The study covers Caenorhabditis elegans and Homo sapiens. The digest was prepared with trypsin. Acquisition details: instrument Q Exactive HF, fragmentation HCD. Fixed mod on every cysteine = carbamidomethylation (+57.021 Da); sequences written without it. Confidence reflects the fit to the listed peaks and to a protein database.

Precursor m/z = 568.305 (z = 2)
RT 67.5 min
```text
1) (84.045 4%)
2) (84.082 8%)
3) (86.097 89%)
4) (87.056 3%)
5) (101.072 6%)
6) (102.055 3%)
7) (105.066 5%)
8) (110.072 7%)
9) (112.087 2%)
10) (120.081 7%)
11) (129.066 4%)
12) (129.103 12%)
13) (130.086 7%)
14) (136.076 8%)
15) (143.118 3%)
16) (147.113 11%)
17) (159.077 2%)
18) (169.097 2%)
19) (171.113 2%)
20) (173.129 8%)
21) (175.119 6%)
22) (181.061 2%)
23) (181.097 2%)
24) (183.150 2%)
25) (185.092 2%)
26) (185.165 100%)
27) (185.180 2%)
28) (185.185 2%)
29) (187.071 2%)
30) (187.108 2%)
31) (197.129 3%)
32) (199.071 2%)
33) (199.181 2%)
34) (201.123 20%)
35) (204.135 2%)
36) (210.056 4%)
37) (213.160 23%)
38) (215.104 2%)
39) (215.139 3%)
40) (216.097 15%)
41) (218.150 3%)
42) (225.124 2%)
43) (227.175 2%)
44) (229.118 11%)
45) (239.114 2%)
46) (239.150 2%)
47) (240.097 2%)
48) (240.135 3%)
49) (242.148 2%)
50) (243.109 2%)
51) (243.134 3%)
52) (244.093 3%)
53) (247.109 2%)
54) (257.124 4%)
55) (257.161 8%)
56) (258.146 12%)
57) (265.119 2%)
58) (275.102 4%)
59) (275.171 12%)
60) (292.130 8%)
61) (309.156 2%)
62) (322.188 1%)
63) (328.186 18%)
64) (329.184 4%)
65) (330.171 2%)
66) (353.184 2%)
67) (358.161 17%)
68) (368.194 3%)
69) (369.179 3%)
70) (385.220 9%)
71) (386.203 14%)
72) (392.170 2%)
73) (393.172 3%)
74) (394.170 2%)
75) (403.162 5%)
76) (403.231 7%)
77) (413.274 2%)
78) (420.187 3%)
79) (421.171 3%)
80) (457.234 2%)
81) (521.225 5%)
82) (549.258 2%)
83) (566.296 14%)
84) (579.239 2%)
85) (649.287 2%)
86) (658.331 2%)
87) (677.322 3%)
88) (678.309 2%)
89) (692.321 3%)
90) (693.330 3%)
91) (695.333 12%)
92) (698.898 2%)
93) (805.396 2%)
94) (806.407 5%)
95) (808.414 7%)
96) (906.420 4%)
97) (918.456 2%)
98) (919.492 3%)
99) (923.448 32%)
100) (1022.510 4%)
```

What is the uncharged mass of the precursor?
That works out to 1134.595 Da: (m/z − 1.00728) × 2.

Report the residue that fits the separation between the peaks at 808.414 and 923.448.
With a residue mass of 115.027, aspartate (D) matches the gap of 115.034.

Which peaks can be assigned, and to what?
y1+ +K 147.113
y2+ +Q 275.171
y3+ +Q 403.231
y4+ +Y 566.296
y5+ +E 695.333
y6+ +I 808.414
y7+ +D 923.448
y8+ +V 1022.510
b2+ +LV 213.160
b3+ +D 328.186
y1-H2O+ 129.103
y1-NH3+ 130.086
y2-H2O+ 257.161
y2-NH3+ 258.146
y3-H2O+ 385.220
y3-NH3+ 386.203
y4-NH3+ 549.258
y5-H2O+ 677.322
y5-NH3+ 678.309
y7-NH3+ 906.420
a2+ 185.165
int. VD-CO 187.108
int. DI-CO 201.123
int. VD 215.104
int. IE-CO 215.139
int. IE-H2O 225.124
int. DI 229.118
int. IE 243.134
int. QQ 257.124
int. YQ 292.130
int. DIE 358.161
int. EYQ-H2O 403.162
int. YQQ 420.187
int. EYQ 421.171
int. DIEY 521.225
E-H2O immonium 84.045
K-NH3 immonium 84.082
L/I immonium 86.097
Q immonium 101.072
E immonium 102.055
Y immonium 136.076

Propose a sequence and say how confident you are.
LVDIEYQQK
Est. probability: 99%

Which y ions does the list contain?
y1, y2, y3, y4, y5, y6, y7 and y8.

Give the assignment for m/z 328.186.
Ion b3+ is the peak at m/z 328.186: the first 3 residues (LVD), charge 1+.